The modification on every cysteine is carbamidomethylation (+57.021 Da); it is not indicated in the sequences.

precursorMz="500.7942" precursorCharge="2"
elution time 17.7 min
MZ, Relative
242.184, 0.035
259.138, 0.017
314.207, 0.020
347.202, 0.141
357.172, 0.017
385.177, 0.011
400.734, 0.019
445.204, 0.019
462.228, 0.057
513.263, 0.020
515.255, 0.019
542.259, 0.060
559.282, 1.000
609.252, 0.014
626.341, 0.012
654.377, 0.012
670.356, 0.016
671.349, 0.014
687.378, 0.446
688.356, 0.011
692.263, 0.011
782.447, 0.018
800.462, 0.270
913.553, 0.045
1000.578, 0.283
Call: SIIKPDATR (0.99)
Modifications: none | Formula: C43H77N13O14 | Mass error: +2.5 ppm | Bonds covered: 6 of 8 | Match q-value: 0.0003 | Protein's organism: Caulobacter vibrioides | Specificity: one end was not made by the enzyme
Fragment assignments: {"y5+": 559.282, "y6+": 687.378, "prec+": 1000.578, "y7+": 800.462, "y3+": 347.202, "y5-NH3+": 542.259, "y4+": 462.228, "y8+": 913.553, "internal IK": 242.184, "b3+": 314.207, "y7++": 400.734, "y4-NH3+": 445.204, "y7-H2O+": 782.447, "y2-NH3+": 259.138, "y6-NH3+": 670.356, "b6+": 654.377}

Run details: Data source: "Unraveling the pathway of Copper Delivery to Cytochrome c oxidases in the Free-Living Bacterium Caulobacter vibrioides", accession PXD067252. This one is from Caulobacter vibrioides NA1000. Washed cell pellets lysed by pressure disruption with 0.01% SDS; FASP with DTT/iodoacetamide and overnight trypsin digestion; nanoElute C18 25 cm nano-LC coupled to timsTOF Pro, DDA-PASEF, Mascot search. Experimental condition: strain: NA1000; material: whole cells. The proteins underwent trypsin digestion. Source instrument: timsTOF Pro.